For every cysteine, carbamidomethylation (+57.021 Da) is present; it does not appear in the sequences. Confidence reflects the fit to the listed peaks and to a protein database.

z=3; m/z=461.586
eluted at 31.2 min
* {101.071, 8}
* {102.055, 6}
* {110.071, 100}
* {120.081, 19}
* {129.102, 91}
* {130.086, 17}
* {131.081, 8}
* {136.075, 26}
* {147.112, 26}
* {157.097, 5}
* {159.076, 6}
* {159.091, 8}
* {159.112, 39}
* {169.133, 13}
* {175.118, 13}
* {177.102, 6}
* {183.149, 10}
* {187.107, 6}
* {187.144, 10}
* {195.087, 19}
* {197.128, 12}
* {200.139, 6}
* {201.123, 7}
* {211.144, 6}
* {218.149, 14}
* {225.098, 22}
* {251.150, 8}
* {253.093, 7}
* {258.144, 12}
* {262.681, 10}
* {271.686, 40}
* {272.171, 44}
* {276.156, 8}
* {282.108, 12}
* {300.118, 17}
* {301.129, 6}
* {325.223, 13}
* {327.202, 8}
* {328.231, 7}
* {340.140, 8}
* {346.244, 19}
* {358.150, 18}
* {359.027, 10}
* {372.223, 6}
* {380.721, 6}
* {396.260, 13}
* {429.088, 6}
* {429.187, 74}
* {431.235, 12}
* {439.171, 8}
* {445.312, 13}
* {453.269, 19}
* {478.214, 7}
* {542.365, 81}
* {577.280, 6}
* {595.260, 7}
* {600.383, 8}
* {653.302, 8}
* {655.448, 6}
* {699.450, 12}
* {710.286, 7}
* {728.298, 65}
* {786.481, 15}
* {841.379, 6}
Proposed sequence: HGYAPSDLPVKAK, 0.99
Chemical formula: C63H99N17O18 | Theoretical neutral mass: 1381.7354 Da | Explained intensity: 66% | Backbone bonds with an ion: 9 of 12 | Protein's organism: Homo sapiens | Stretches of unproven order: H1-G2, P5-D7
Ions assigned: immonium H at 110.071, y1-H2O at 129.102, y1-NH3 at 130.086, immonium Y at 136.075, y1 at 147.112, int(PV-CO) at 169.133, int(LP-CO) at 183.149, b2 at 195.087, int(PV) at 197.128, y2-H2O at 200.139, y2-NH3 at 201.123, int(LP) at 211.144, y2 at 218.149, y5++ at 271.686, int(PSD-H2O) at 282.108, int(PSD) at 300.118, int(PVK) at 325.223, y6++ at 328.231, b3-H2O at 340.140, y3 at 346.244, b3 at 358.150, int(PVKA) at 396.260, b4 at 429.187, y4 at 445.312, y5 at 542.365, b6-H2O at 595.260, y6 at 655.448, b7-H2O at 710.286, b7 at 728.298, b8 at 841.379

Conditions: Species: Homo sapiens. The sample: method: strong cation exchange fractionation; extract: strong cation exchange peptide fraction; fraction: SCX fraction X. Proteins were proteolysed with trypsin. The method of fragmentation was HCD.